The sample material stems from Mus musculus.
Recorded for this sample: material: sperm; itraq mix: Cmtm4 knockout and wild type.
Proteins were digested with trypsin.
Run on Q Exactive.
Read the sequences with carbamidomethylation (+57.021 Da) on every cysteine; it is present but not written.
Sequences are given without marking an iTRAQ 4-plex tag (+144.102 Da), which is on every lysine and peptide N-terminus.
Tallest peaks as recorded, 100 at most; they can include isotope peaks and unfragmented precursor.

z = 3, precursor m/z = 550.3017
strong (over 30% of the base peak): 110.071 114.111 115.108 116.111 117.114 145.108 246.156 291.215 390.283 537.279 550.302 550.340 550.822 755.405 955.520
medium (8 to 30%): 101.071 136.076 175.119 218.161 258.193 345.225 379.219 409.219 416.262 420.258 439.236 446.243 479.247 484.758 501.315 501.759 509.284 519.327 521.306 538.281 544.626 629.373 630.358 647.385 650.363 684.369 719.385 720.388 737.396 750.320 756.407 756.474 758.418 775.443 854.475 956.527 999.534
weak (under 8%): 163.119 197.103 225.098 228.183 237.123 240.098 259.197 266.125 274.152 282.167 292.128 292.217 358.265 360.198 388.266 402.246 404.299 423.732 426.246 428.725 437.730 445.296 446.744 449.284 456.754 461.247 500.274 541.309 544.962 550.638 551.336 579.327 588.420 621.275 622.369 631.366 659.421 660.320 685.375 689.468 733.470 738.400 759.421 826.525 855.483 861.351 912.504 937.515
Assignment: TYQISHQQEVK
How sure: 99%
Also possible: none close
Mods: only the fixed ones
Calculated monoisotopic mass: 1647.8824 Da
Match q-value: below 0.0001
Organism: Mus musculus
Fragment assignments: {"101.071": "imm. Q", "110.071": "imm. H", "114.111": "tag reporter", "115.108": "tag reporter", "116.111": "tag reporter", "117.114": "tag reporter", "136.076": "imm. Y", "145.108": "tag ion", "197.103": "internal-SH-CO", "218.161": "a1", "225.098": "internal-SH", "246.156": "b1", "266.125": "internal-HQ", "291.215": "y1", "292.128": "internal-YQ", "292.217": "y1 M+1", "379.219": "y5-H2O++", "390.283": "y2", "409.219": "b2", "428.725": "b6-H2O++", "437.730": "b6++", "456.754": "y6++", "500.274": "y7++", "501.315": "y3-H2O", "501.759": "b7++", "509.284": "a3", "519.327": "y3", "537.279": "b3", "538.281": "b3 M+1", "544.626": "parent-NH3+++", "544.962": "parent-NH3+++ M+1", "550.302": "parent+++", "550.638": "parent+++ M+1", "622.369": "a4", "629.373": "y4-H2O", "630.358": "y4-NH3", "631.366": "y4-NH3 M+1", "647.385": "y4", "650.363": "b4", "719.385": "b5-H2O", "720.388": "b5-H2O M+1", "737.396": "b5", "738.400": "b5 M+1", "758.418": "y5-NH3", "759.421": "y5-NH3 M+1", "775.443": "y5", "912.504": "y6", "999.534": "y7"}